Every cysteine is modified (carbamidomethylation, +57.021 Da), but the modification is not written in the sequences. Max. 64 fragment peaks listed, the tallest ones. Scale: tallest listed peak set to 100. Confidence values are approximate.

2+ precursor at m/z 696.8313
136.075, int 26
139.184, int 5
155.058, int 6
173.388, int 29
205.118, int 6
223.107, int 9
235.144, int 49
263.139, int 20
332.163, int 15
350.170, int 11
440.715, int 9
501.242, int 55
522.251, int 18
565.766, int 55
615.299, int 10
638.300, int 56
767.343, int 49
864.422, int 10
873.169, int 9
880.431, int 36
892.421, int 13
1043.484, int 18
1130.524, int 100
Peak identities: 501.242 (y4) | 638.300 (y5 +H) | 767.343 (y6 +Q(deam)) | 880.431 (y7 +L) | 440.715 (y7^2) | 1043.484 (y8 +Y) | 522.251 (y8^2) | 1130.524 (y9 +S) | 565.766 (y9^2) | 615.299 (y10^2 +V) | 263.139 (b2 +YV) | 350.170 (b3 +S) | 892.421 (b7) | 332.163 (b3-H2O) | 235.144 (a2) | 864.422 (a7) | 136.075 (immonium Y)
Top hit: YVSYLQ(deam)HPNDR [very high]
Modifications: deamidation on Q6
Theoretical neutral mass: 1391.6470 Da
Mass error: +0.8 ppm
Intensity explained: 90%
Species: Ferrimicrobium acidiphilum
Observed mass: 1391.648 Da
Stretches of unproven order: P8-R11

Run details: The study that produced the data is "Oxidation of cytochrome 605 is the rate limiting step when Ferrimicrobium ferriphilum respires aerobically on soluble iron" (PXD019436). The sample analysed here came from Ferrimicrobium acidiphilum DSM 19497. The sample: run type: fraction series; strain: DSM 19497; material: cells; fraction: basic reverse phase fraction 07. The digest was prepared with trypsin. These are HCD spectra acquired on Orbitrap Fusion.